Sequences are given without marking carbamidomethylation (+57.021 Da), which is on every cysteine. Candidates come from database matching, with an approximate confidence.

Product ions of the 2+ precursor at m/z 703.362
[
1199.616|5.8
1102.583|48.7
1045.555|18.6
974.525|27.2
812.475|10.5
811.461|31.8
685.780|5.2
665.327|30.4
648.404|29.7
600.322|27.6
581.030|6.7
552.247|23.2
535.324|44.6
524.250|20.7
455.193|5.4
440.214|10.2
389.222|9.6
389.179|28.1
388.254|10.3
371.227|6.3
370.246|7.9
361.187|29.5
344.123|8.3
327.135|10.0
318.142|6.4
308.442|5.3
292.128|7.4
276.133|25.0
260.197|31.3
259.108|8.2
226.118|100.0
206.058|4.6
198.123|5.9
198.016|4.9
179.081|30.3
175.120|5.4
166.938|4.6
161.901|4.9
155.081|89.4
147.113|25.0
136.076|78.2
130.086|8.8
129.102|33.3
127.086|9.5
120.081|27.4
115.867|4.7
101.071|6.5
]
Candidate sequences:
1. (+43.01)-YPGAYYIFQIK: 99%
Mods: carbamylation on the N-terminus
Molecular formula: C70H96N14O17
Theoretical neutral mass: 1404.7078 Da
Matched intensity: 82%
Cleavages seen: 10 of 10
Taxon: Homo sapiens
Identified fragments: 226.12 [int PGA] | 155.08 [int PG] | 136.08 [Y immonium] | 1102.58 [y9] | 535.32 [y4] | 129.10 [y1-H2O] | 811.46 [y6] | 260.20 [y2] | 665.33 [int PGAYYI] | 179.08 [a1] | 648.40 [y5] | 389.18 [int PGAY] | 600.32 [y10++] | 120.08 [F immonium] | 974.53 [y7] | 147.11 [y1] | 276.13 [a2] | 1045.56 [y8] | 388.25 [y3] | 440.21 [int YYI] | 327.14 [int YY] | 127.09 [int PG-CO] | 130.09 [y1-NH3] | 292.13 [int GAY] | 101.07 [Q immonium] | 371.23 [y3-NH3] | 1199.62 [y10]

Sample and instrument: Material from Homo sapiens was analysed. The sample: material: lung tissue; clinical group: adjacent non-tumor lung; method: label-free LC-MS/MS, Q Exactive, basic reversed-phase fractionation; fraction: bRPLC fraction 02. The proteins were cleaved with trypsin. Fragmentation type: HCD.